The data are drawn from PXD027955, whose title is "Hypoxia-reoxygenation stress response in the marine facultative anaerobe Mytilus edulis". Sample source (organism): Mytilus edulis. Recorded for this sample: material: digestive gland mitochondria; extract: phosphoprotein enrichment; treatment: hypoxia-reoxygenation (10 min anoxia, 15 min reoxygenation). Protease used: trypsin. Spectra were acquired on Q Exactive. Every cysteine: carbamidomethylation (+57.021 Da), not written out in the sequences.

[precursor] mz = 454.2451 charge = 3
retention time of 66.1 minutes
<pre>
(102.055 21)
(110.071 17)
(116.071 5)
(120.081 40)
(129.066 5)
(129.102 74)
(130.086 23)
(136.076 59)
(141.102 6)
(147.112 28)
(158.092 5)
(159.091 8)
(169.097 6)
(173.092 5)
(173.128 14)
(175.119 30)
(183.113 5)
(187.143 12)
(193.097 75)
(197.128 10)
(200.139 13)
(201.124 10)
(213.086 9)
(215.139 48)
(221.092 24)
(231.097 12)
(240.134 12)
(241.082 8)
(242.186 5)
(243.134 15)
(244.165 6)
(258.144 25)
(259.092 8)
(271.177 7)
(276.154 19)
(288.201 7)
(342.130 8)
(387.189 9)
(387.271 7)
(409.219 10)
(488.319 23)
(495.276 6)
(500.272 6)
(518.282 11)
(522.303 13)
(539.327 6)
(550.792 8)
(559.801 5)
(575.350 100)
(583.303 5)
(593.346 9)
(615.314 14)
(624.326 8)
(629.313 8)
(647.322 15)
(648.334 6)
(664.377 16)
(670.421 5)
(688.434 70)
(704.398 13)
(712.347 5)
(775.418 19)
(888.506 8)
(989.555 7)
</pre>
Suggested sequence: LEETLKELEEK
Assignment confidence: 0.99
PTMs: none
Elemental formula: C59H101N13O23
Intensity explained: 34%
Bonds covered: 9 of 10
Marked peaks:
102.055,imm(E)
129.102,y1-18
130.086,y1-17
147.112,y1
215.139,a2
243.134,b2
258.144,y2-18
276.154,y2
387.189,y3-18
495.276,y8^2+
500.272,y4-18
518.282,y4
550.792,y9-18^2+
559.801,y9^2+
615.314,y10-18^2+
624.326,y10^2+
629.313,y5-18
647.322,y5
775.418,y6
888.506,y7
989.555,y8